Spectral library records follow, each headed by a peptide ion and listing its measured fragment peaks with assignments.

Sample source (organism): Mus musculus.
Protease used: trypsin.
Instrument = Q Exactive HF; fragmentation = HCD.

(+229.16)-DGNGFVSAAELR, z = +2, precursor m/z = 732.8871
(1307.639; 57)
(1290.615; 10)
(1289.626; 5)
(1235.601; 7)
(1177.568; 11) <b10>
(1120.574; 55) <y11>
(1102.565; 4) <y11-H2O>
(1063.554; 6) <y10>
(1048.526; 11) <b9>
(1046.531; 5) <y10-NH3>
(977.488; 16) <b8>
(959.479; 6) <b8-H2O>
(949.509; 13) <y9>
(906.452; 19) <b7>
(892.490; 6) <y8>
(888.442; 16) <b7-H2O>
(878.459; 4) <a7>
(819.420; 28) <b6>
(791.426; 12) <a6>
(745.421; 8) <y7>
(725.066; 5)
(720.351; 80) <b5>
(692.356; 39) <a5>
(646.352; 11) <y6>
(573.283; 48) <b4>
(559.321; 9) <y5>
(545.289; 5) <a4>
(516.262; 18) <b3>
(488.284; 5) <y4>
(488.267; 9) <a3>
(446.167; 4)
(444.725; 5)
(419.246; 6)
(402.219; 12) <b2>
(382.209; 4)
(374.224; 5) <a2>
(359.155; 10) <int(SAAE)>
(359.135; 5)
(345.197; 40) <b1>
(339.202; 4)
(338.169; 4)
(331.140; 5)
(301.422; 10)
(288.203; 100) <y2>
(273.212; 17)
(271.176; 26) <y2-NH3>
(248.181; 9)
(247.197; 4)
(240.134; 4)
(230.170; 43) <intact tag>
(230.113; 7) <int(SAA)>
(215.139; 7)
(201.087; 10) <int(AE)>
(197.129; 5)
(188.160; 15)
(175.156; 7)
(175.119; 93) <y1>
(169.097; 6)
(159.076; 9) <int(SA)>
(158.092; 34) <y1-NH3>
(157.108; 5) <y1-H2O>
(156.113; 18)
(143.082; 4) <int(AA)>
(120.081; 32) <Imm-F>
Confidence in the match: 0.99

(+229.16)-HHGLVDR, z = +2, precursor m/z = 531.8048
(908.483; 16)
(907.484; 13)
(905.475; 20)
(904.474; 15)
(890.457; 4)
(888.498; 3)
(888.444; 4)
(887.453; 4)
(833.439; 9)
(696.379; 28) <y6>
(679.352; 6) <y6-NH3>
(674.394; 9) <b4>
(646.399; 8) <a4>
(636.346; 7)
(561.309; 15) <b3>
(559.320; 22) <y5>
(539.294; 4)
(522.267; 18)
(504.288; 8) <b2>
(502.298; 3) <y4>
(476.293; 7) <a2>
(454.202; 7)
(430.203; 4)
(409.195; 4)
(407.240; 13) <int(HGLV)>
(391.221; 4)
(389.215; 4) <y3>
(379.245; 5)
(372.188; 3) <y3-NH3>
(367.229; 44) <b1>
(339.234; 20) <a1>
(337.700; 5) <b4²⁺>
(323.703; 8)
(314.136; 3)
(308.172; 19) <int(HGL)>
(290.161; 13)
(290.146; 6) <y2>
(281.158; 26)
(280.177; 4)
(275.125; 10)
(273.119; 11) <y2-NH3>
(258.099; 5)
(252.648; 8)
(248.181; 10)
(230.176; 7)
(230.170; 98) <intact tag>
(213.380; 8)
(195.088; 31)
(188.160; 12)
(186.153; 8)
(176.160; 11)
(175.156; 7)
(175.119; 100) <y1>
(173.150; 9)
(171.113; 4)
(159.133; 6)
(158.136; 6)
(158.092; 13) <y1-NH3>
(158.056; 3)
(157.133; 4)
(156.123; 5)
(155.126; 6)
(143.118; 3)
(140.959; 8)
Confidence in the match: 0.99

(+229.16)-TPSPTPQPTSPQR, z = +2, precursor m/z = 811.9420
(1468.749; 8)
(1465.751; 13)
(1464.737; 7)
(1447.716; 3)
(1421.713; 6)
(1393.700; 2)
(1349.680; 3)
(1292.659; 43) <y12>
(1274.641; 3) <y12-H2O>
(1262.645; 6)
(1248.630; 8)
(1195.602; 8) <y11>
(1108.574; 15) <y10>
(938.515; 7) <b7>
(910.523; 3) <a7>
(910.475; 29) <y8>
(893.445; 7) <y8-NH3>
(713.404; 12) <b5>
(685.408; 3) <a5>
(685.363; 26) <y6>
(669.379; 6)
(668.337; 11) <y6-NH3>
(625.331; 6)
(588.311; 3) <y5>
(515.303; 14) <b3>
(511.251; 6) <int(PQPTS)>
(493.240; 3)
(487.308; 7) <a3>
(487.263; 8) <y4>
(470.236; 6) <y4-NH3>
(424.219; 6) <int(PTPQ)>
(400.230; 12) <y3>
(383.204; 24) <y3-NH3>
(383.192; 5) <int(PSPT)>
(366.177; 5)
(365.182; 4)
(340.198; 6)
(331.217; 55) <b1>
(303.223; 60) <a1>
(301.423; 10)
(287.191; 27)
(286.151; 3) <y2-NH3>
(268.129; 7)
(259.197; 7)
(248.187; 3)
(248.181; 29)
(230.177; 8)
(230.170; 100) <intact tag>
(226.119; 38) <int(PQ)>
(213.480; 11)
(213.474; 22)
(199.108; 3) <int(PT)>
(198.124; 8) <int(PQ-CO)>
(188.166; 2)
(188.160; 12)
(186.153; 3)
(185.092; 9) <int(PS)>
(181.097; 3) <int(PT-H2O)>
(176.160; 10)
(175.157; 3)
(175.119; 21) <y1>
(173.150; 8)
(171.113; 8) <int(PT-CO)>
(157.097; 6) <int(PS-CO)>
Confidence in the match: 0.99